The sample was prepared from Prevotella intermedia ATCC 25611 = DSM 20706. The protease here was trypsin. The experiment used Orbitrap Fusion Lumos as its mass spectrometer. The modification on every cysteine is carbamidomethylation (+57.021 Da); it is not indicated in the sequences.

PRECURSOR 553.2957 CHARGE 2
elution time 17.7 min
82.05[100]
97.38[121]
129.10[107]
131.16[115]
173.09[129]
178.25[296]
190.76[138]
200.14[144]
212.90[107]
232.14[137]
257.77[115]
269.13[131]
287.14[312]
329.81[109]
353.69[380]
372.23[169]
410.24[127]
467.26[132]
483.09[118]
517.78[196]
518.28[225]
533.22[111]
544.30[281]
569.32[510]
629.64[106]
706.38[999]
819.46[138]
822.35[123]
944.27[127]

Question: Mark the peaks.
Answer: y2 232.14, y5 569.32, y6 706.38, y6 2+ 353.69, y7 819.46, y7 2+ 410.24, y8 2+ 467.26, y9 2+ 517.78, b2 173.09, b3 287.14, b3-H2O 269.13, parent-H2O 2+ 544.30, y9 2+ isotope 518.28

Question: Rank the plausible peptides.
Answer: ATNIHTVHGR
ID confidence: confident, 99%

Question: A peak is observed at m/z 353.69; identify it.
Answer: The ion at m/z 353.69 is y6 2+, corresponding to the last 6 residues (HTVHGR), charge 2+.

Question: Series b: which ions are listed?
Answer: b2 and b3.

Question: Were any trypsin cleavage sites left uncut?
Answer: The peptide contains none.